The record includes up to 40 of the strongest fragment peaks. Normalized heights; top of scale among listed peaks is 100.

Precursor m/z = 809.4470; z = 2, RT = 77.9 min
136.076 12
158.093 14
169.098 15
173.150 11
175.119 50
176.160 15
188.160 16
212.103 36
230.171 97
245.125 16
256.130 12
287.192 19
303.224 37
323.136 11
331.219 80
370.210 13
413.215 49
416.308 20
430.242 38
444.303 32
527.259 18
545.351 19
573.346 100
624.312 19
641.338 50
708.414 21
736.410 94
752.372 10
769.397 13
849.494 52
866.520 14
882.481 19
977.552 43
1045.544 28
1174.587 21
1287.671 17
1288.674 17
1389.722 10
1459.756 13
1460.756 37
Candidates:
- (tmt)-TIEYLQPNPASR | almost certain
Formula: C69[13C]4H117N18[15N]O22; Calculated mass: 1616.8725 Da
Assignments:
136.076 12 imm(Y)
158.093 14 y1-NH3
169.098 15 internal PA
173.150 11 ?
175.119 50 y1
176.160 15 ?
188.160 16 ?
212.103 36 internal PN
230.171 97 cleaved tag
245.125 16 y2-NH3
256.130 12 internal PAS
287.192 19 ?
303.224 37 a1
323.136 11 ?
331.219 80 b1
370.210 13 ?
413.215 49 y4-NH3
416.308 20 a2
430.242 38 y4
444.303 32 b2
527.259 18 y5-NH3
545.351 19 a3
573.346 100 b3
624.312 19 y6-NH3
641.338 50 y6
708.414 21 a4
736.410 94 b4
752.372 10 y7-NH3
769.397 13 y7
849.494 52 b5
866.520 14 ?
882.481 19 y8
977.552 43 b6
1045.544 28 y9
1174.587 21 y10
1287.671 17 y11
1288.674 17 y11 M+1
1389.722 10 ?
1459.756 13 ?
1460.756 37 ?

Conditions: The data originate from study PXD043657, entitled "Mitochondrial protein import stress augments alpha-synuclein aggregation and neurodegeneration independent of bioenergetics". The biological source of the sample is Mus musculus. Conditions of this sample: material: spinal cord, Triton X-100 insoluble fraction; extract: 0.5% Triton X-100 insoluble fraction. The proteins were cleaved with trypsin. Acquisition instrument: Orbitrap Fusion Lumos.